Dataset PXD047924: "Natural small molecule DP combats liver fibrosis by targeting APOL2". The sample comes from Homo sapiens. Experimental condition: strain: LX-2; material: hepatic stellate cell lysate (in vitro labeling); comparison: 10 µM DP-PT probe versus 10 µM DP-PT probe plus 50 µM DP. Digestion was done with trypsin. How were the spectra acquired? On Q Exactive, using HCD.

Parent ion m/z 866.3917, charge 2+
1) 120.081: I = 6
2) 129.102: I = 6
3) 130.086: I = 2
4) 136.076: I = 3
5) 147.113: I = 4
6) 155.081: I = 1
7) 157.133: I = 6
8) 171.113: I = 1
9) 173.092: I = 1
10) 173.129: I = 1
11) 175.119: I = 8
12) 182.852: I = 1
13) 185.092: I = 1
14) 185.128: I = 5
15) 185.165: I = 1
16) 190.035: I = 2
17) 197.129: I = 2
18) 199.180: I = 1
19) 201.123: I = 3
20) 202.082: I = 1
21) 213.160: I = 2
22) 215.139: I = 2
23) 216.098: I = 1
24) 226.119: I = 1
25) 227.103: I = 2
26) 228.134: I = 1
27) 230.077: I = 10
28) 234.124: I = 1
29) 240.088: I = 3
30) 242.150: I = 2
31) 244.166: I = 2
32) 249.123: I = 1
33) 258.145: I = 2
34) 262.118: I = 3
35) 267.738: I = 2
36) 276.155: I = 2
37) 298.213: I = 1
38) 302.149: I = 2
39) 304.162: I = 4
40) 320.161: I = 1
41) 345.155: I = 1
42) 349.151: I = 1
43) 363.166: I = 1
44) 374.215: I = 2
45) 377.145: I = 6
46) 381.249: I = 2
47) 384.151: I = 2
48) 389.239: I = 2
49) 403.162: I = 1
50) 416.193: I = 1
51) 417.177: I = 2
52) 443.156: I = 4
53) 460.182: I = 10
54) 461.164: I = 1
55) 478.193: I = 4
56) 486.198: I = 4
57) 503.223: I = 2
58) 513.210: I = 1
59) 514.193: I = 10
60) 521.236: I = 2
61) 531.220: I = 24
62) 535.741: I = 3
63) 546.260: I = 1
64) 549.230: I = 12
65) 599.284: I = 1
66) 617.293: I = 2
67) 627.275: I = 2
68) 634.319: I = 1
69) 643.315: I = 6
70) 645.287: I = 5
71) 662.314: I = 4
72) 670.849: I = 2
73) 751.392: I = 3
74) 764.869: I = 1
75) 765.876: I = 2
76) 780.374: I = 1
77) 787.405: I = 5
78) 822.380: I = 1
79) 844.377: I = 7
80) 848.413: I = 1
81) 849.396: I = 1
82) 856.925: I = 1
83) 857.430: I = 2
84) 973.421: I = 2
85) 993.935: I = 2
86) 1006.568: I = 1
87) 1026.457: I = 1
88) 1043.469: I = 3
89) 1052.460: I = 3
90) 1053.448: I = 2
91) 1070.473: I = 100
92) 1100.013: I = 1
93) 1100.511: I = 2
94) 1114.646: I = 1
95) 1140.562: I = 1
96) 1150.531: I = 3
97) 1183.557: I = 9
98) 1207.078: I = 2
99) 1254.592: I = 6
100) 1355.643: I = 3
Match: DNFTAIPEGTN(-nh3)GVEER, leaning
Annotated peaks: 175.119 (y1); 304.162 (y2); 844.377 (y8); 973.421 (y9); 1070.473 (y10); 535.741 (y10++); 1183.557 (y11); 1254.592 (y12); 1355.643 (y13); 230.077 (b2); 377.145 (b3); 478.193 (b4); 549.230 (b5); 662.314 (b6); 1052.460 (y10-H2O); 1053.448 (y10-NH3); 460.182 (b4-H2O); 461.164 (b4-NH3); 531.220 (b5-H2O); 645.287 (b6-NH3); 202.082 (a2); 349.151 (a3); 521.236 (a5); 634.319 (a6); 155.081 (internal-TA-H2O); 157.133 (internal-AI-CO); 173.092 (internal-TA); 185.128 (internal-AI); 227.103 (internal-PE); 234.124 (internal-NF-CO); 249.123 (internal-FT); 262.118 (internal-NF); 302.149 (internal-FTA-H2O); 320.161 (internal-FTA); 345.155 (internal-NFT-H2O); 363.166 (internal-NFT); 120.081 (Imm-F)